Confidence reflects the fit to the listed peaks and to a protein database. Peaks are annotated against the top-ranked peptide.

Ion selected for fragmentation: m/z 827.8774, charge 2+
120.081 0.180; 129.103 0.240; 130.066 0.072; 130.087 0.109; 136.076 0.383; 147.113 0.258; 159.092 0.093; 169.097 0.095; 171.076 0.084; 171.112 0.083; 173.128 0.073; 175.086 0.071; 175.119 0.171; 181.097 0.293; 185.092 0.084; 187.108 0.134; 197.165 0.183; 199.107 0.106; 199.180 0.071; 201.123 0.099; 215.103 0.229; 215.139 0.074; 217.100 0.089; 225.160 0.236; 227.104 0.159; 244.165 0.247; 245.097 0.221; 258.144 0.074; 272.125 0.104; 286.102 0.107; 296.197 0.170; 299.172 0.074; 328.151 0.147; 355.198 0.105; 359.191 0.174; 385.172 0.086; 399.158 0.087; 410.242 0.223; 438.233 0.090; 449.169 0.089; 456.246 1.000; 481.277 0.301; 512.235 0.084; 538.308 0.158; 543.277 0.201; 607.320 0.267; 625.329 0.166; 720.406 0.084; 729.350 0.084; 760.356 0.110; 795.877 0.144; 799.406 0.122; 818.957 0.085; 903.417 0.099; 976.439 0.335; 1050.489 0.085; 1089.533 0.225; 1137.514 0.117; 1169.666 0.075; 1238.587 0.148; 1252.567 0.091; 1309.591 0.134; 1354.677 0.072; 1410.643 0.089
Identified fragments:
y1 147.113
y3 359.191
y4 456.246
y5 543.277
y6 729.350
y8 903.417
y9 1050.489
y10 1137.514
y11 1238.587
y12 1309.591
y13 1410.643
b2 245.097
y1-H2O 129.103
y1-NH3 130.087
y4-H2O 438.233
b2-CH4SO 181.097
a2 217.100
parent-CH4SO^2+ 795.877
imm(F) 120.081
imm(W) 159.092
Candidate: M(ox)PTATSFSSWSPPDK
Match confidence: very strong
Mods: oxidation on M1; Monoisotopic mass: 1653.7345 Da; Precursor error: +3.5 ppm; Bonds covered: 11 of 14; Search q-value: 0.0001; Protein match: Aggrecan core protein (CELE_T23E7.2, H2KZS2); Species: Caenorhabditis elegans; Neutral mass: 1653.740 Da

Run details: The study's record names Caenorhabditis elegans and Homo sapiens. Proteins were digested with trypsin. Fragmentation: HCD; instrument: Q Exactive HF.